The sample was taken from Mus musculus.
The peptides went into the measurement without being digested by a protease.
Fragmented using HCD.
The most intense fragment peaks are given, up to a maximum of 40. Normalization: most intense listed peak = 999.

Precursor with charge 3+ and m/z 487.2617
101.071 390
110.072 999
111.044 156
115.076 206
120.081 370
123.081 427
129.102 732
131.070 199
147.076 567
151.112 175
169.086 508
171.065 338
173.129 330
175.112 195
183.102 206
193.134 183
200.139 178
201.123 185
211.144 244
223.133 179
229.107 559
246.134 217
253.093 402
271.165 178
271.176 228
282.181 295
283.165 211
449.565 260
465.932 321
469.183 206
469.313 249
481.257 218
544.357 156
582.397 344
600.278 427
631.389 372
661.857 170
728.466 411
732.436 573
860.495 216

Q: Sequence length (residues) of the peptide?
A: It contains 12 residues.

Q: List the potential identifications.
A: HDSFIQTSQKRI (confidence 0.99)

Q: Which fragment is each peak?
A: y4+ (544.357), y5+ (631.389), y6+ (732.436), y7+ (860.495), y11++ (661.857), b2+ (253.093), b5+ (600.278), y2-NH3+ (271.176), y3-NH3++ (200.139), b4-H2O+ (469.183), parent-H2O+++ (481.257), immonium Q (101.071), immonium H (110.072), immonium F (120.081)